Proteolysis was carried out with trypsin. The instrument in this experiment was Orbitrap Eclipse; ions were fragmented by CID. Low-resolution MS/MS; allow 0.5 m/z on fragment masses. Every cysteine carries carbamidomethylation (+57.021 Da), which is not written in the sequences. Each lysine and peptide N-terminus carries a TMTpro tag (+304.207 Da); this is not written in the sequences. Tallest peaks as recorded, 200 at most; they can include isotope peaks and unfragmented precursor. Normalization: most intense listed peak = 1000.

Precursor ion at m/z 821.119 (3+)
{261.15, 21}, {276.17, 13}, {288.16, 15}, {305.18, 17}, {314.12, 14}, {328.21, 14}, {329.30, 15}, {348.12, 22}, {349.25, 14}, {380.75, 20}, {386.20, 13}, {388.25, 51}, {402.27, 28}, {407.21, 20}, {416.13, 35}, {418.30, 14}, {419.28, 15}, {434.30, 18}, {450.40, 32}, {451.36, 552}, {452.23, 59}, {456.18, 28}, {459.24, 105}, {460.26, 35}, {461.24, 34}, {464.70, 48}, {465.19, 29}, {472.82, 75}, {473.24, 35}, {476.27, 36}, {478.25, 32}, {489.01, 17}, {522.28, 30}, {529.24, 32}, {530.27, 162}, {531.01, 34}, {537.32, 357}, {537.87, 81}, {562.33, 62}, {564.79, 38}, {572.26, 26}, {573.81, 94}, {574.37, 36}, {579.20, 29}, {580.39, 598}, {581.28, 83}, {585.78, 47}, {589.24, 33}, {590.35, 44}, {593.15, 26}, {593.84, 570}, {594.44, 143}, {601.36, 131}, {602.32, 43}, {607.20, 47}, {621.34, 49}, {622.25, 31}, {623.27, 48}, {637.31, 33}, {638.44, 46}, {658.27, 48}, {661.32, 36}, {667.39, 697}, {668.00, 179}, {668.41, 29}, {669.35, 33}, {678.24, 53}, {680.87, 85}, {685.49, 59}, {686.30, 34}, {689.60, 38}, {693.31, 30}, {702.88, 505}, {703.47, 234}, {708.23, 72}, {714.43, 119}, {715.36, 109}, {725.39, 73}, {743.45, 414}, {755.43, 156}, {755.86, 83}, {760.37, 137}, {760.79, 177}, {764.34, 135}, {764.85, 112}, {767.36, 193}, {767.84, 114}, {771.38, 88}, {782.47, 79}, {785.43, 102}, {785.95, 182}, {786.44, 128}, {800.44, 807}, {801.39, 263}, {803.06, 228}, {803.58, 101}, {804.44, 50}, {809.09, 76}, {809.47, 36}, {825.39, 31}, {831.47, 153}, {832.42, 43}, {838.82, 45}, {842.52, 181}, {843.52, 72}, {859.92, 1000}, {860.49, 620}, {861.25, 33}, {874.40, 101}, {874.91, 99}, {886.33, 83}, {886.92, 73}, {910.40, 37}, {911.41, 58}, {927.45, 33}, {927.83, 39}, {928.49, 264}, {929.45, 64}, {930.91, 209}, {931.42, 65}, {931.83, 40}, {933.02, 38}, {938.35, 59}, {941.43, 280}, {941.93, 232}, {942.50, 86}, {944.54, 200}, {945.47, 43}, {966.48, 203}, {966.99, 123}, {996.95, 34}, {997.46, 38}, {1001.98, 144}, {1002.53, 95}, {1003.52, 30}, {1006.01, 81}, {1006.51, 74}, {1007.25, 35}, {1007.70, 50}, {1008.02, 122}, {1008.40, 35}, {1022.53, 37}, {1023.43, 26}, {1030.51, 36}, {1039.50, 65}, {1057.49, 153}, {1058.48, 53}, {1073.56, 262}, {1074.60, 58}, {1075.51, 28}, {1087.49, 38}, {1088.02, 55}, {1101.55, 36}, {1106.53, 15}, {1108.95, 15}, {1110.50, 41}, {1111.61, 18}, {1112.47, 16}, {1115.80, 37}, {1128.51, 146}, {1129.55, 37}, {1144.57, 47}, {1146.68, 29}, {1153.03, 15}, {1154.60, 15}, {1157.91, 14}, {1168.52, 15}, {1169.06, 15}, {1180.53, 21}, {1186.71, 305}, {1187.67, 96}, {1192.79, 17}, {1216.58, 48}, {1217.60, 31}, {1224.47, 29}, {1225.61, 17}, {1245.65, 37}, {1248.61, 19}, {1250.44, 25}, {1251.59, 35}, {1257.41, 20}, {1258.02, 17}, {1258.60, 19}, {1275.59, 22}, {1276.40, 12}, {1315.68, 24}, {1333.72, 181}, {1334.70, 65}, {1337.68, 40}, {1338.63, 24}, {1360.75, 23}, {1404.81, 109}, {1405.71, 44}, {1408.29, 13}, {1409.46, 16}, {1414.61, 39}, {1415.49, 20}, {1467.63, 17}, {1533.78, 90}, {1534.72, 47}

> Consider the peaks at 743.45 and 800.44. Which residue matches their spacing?
Subtraction gives 56.99, which matches the residue mass of glycine (G) (57.02).

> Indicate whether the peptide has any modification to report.
Modifications to report: none.

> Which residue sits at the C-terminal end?
K, that is, lysine.

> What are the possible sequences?
IQDVALELFAEQGYEK
Probability correct: 0.99
Other possibilities: none in contention

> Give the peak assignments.
y1 (451.36), y1 M+1 (452.23), b7++ (537.32), y2-H2O (562.33), y2 (580.39), y2 M+1 (581.28), b8++ (593.84), b3 (661.32), b9++ (667.39), b10++ (702.88), y3-H2O (725.39), y3 (743.45), b4 (760.37), b11++ (767.36), y4-H2O (782.47), y4 (800.44), y4 M+1 (801.39), b5 or b12++ (831.47), y12-H2O++ (842.52), b13++ (859.92), y5 (928.49), y5 M+1 (929.45), b14++ (941.43), b6 (944.54), b6 M+1 (945.47), b15++ (1006.01), y15++ (1022.53), y6-H2O (1039.50), y6 (1057.49), y6 M+1 (1058.48), b7 (1073.56), b7 M+1 (1074.60), y7 (1128.51), y7 M+1 (1129.55), b8 (1186.71), b8 M+1 (1187.67), y8 (1275.59), y8 M+1 (1276.40), b9 (1333.72), b9 M+1 (1334.70), b10 (1404.81), b10 M+1 (1405.71), b11 (1533.78), b11 M+1 (1534.72)

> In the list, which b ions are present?
b3, b4, b6, b7, b8, b9, b10, b11, b13, b14 and b15.

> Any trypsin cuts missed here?
Missed sites: 0.